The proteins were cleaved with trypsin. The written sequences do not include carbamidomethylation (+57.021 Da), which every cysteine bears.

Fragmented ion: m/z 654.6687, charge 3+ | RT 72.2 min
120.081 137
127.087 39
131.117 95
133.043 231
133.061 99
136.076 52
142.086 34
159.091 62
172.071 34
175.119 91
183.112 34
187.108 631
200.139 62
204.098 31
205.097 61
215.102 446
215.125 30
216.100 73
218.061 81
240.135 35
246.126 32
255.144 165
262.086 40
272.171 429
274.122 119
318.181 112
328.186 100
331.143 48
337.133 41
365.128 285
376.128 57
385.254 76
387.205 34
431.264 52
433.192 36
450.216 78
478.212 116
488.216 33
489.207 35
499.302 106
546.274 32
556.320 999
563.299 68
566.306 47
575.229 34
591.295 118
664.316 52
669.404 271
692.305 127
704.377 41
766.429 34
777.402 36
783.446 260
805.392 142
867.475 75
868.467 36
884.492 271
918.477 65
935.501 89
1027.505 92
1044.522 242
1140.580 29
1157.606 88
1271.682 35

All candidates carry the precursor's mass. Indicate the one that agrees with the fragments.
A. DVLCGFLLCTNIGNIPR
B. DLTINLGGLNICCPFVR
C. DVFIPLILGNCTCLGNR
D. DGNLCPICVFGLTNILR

Option A. In terms of matched b and y ions, the counts are 16 for A, 1 for B, 2 for C and 1 for D.

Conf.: 0.99
What each peak is:
mz,ion
556.32,y5
187.11,a2
215.10,b2
272.17,y2
365.13,internal CGF
669.40,y6
884.49,y8
783.45,y7
1044.52,y9
133.04,immonium C(cam)
255.14,y2-NH3
805.39,b7
120.08,immonium F
692.31,b6
274.12,internal LC
478.21,internal LCGF
318.18,internal GFL
499.30,y4
328.19,b3
1027.51,y9-NH3
175.12,y1
1157.61,y10
218.06,internal CG
385.25,y3
867.48,y8-NH3
216.10,internal TN
918.48,b8
205.10,internal GF
376.13,internal CTN
431.26,internal GFLL
664.32,a6
331.14,internal LCG
262.09,internal CT
387.21,internal LLC
172.07,internal GN
488.22,b4
246.13,internal LC-CO
1140.58,y10-NH3